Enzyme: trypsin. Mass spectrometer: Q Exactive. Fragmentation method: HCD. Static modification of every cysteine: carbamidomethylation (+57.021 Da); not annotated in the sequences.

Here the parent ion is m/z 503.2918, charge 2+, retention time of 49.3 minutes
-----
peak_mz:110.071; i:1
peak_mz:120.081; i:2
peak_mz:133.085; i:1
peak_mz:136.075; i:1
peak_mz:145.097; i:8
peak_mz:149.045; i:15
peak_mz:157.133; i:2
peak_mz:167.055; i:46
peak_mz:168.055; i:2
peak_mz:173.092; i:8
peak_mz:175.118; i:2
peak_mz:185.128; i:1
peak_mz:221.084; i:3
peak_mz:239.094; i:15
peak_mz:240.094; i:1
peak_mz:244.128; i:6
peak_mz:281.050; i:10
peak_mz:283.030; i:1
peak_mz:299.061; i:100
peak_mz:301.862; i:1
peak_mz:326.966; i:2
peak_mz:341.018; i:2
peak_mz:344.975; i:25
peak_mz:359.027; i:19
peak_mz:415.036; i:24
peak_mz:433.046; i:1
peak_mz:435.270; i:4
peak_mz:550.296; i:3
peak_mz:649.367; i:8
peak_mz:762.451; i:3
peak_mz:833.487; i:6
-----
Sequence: TAAIVDIFR [99%]
Mods: none; Molecular formula: C46H76N12O13; Precursor error: +3.5 ppm; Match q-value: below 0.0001; Observed mass: 1004.569 Da; Order not fixed by the main ion series: T1-A2, I7-F8
Assignments: y1 at 175.118 | y3 at 435.270 | y4 at 550.296 | y5 at 649.367 | y6 at 762.451 | y7 at 833.487 | b2 at 173.092 | b3 at 244.128 | a2 at 145.097 | F immonium at 120.081